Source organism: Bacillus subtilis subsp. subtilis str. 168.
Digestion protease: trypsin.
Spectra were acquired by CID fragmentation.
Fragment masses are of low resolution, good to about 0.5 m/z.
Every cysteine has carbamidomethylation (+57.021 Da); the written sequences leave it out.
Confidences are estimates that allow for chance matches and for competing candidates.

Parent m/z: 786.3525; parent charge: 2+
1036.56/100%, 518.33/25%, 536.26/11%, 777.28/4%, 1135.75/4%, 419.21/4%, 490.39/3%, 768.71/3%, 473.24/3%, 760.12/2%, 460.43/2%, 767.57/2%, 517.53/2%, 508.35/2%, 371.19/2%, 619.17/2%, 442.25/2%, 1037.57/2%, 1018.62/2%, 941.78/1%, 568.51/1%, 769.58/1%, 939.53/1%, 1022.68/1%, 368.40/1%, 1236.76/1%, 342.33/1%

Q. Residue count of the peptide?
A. Length: 14 residues.

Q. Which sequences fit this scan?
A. GMFTVPGDGCIDFR (very high)

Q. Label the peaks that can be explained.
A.
518.33: b5-18
536.26: b5
767.57: y6
1036.56: y9
1037.57: y9 iso1